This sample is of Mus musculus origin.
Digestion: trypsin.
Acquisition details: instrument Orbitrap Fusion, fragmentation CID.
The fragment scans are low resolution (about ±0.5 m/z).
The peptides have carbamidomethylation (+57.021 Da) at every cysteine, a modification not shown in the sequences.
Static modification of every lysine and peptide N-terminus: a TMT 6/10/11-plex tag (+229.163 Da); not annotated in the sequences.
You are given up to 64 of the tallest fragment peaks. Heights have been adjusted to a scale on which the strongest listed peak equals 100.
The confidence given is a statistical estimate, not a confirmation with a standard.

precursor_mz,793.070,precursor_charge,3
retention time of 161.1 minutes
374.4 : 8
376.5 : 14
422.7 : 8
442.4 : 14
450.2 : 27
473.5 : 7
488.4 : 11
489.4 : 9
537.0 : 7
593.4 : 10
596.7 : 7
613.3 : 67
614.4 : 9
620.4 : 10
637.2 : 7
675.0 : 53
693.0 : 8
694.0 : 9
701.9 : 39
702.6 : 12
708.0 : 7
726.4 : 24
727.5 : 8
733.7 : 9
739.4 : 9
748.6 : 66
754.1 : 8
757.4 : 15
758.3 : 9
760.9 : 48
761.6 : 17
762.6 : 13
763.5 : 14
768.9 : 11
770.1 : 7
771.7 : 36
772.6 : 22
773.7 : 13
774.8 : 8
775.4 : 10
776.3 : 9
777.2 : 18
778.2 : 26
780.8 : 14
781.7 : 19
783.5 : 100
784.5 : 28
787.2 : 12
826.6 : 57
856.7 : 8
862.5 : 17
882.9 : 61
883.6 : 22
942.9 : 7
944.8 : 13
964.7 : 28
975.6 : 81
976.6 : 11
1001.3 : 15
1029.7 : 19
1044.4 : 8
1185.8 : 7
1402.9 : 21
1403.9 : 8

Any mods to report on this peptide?
No, none.

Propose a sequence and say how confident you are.
QSGSTTALPLYFVGLYCDR [confident, 99%]

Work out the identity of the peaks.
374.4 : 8 ?
376.5 : 14 ?
422.7 : 8 ?
442.4 : 14 ?
450.2 : 27 y3
473.5 : 7 ?
488.4 : 11 ?
489.4 : 9 ?
537.0 : 7 b9(2+)
593.4 : 10 b10(2+)
596.7 : 7 ?
613.3 : 67 y4
614.4 : 9 y4 iso1
620.4 : 10 ?
637.2 : 7 ?
675.0 : 53 b11(2+)
693.0 : 8 y11-18(2+)
694.0 : 9 ?
701.9 : 39 y11(2+)
702.6 : 12 ?
708.0 : 7 ?
726.4 : 24 y5
727.5 : 8 y5 iso1
733.7 : 9 ?
739.4 : 9 b12-18(2+)
748.6 : 66 b12(2+)
754.1 : 8 ?
757.4 : 15 ?
758.3 : 9 ?
760.9 : 48 ?
761.6 : 17 ?
762.6 : 13 ?
763.5 : 14 a6
768.9 : 11 ?
770.1 : 7 ?
771.7 : 36 ?
772.6 : 22 ?
773.7 : 13 ?
774.8 : 8 ?
775.4 : 10 ?
776.3 : 9 ?
777.2 : 18 ?
778.2 : 26 ?
780.8 : 14 ?
781.7 : 19 ?
783.5 : 100 y6
784.5 : 28 y6 iso1
787.2 : 12 prec-18(3+)
826.6 : 57 b14(2+)
856.7 : 8 ?
862.5 : 17 b7
882.9 : 61 b15(2+)
883.6 : 22 ?
942.9 : 7 ?
944.8 : 13 ?
964.7 : 28 b16(2+)
975.6 : 81 b8
976.6 : 11 b8 iso1
1001.3 : 15 ?
1029.7 : 19 y8
1044.4 : 8 ?
1185.8 : 7 b10
1402.9 : 21 y11
1403.9 : 8 y11 iso1

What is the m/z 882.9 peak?
At m/z 882.9 the ion is b15(2+), which denotes the first 15 residues (QSGSTTALPLYFVGL), charge 2+.